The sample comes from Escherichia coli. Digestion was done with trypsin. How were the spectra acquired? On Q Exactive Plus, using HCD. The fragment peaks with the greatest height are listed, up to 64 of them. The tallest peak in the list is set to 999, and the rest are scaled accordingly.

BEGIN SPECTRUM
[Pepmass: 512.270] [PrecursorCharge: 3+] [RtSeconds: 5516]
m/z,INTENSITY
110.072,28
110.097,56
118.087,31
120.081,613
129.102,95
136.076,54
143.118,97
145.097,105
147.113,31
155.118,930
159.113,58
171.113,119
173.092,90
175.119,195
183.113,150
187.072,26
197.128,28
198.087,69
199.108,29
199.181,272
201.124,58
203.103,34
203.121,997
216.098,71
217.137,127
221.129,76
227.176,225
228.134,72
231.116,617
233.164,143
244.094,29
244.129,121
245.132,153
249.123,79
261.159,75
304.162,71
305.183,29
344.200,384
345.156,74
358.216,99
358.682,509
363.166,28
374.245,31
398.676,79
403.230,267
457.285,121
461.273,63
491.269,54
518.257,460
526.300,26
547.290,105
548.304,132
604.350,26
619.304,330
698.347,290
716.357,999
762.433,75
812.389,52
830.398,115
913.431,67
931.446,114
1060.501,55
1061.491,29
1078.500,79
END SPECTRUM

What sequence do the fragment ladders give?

The precursor at m/z 512.270, charge 3+, has a neutral mass of 1533.788 Da.

y series | from C-terminus | start H2O + H+ (19.018):
y1 175.119: +156.101 = R
y2 304.162: +129.043 = E
y3 403.230: +99.068 = V
y4 518.257: +115.027 = D
y5 619.304: +101.047 = T
y6 716.357: +97.053 = P
y7 830.398: +114.041 = N
y8 931.446: +101.048 = T
From the last y ion to the whole peptide (MH+): 603.35 = residues not identified by this step

From a start of one proton (1.007), the b ions read from the N-terminal end:
b2 231.116: +230.109 = a gap that could be E + T, or M + V
b3 344.200: +113.084 = L/I
b4 457.285: +113.085 = L/I
b5 604.350: +147.065 = F

Sequence with mass gaps: <230.109>LLFTNPTDVER. L stands for leucine or isoleucine, which have the same mass.

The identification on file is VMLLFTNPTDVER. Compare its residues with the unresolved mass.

VM accounts for the 230.109 gap (calc. 230.109).
Calculated mass 1533.786 Da; observed 1533.788 Da.

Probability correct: 99%
Peaks accounted for: 120.081 [F immonium] | 171.113 [internal PT-CO] | 175.119 [y1] | 198.087 [internal TN-H2O] | 199.108 [internal PT] | 199.181 [internal LL-CO] | 203.121 [a2] | 216.098 [internal TN] | 217.137 [internal ML-CO] | 221.129 [internal FT-CO] | 227.176 [internal LL] | 231.116 [b2] | 233.164 [internal LF-CO] | 245.132 [internal ML] | 249.123 [internal FT] | 261.159 [internal LF] | 304.162 [y2] | 344.200 [b3] | 345.156 [internal FTN-H2O] | 358.216 [internal MLL] | 358.682 [y6++] | 363.166 [internal FTN] | 374.245 [internal LLF] | 403.230 [y3] | 457.285 [b4] | 518.257 [y4] | 604.350 [b5] | 619.304 [y5] | 698.347 [y6-H2O] | 716.357 [y6] | 812.389 [y7-H2O] | 830.398 [y7] | 913.431 [y8-H2O] | 931.446 [y8] | 1060.501 [y9-H2O] | 1061.491 [y9-NH3]
Further peaks fit a co-eluting peptide: TALNFVQTLSGVASK (3+, m/z 512.62): 147.113 [y1] | 173.092 [b2] | 305.183 [y3] | 461.273 [y5] | 547.290 [b5] | 548.304 [y6] | 762.433 [y8]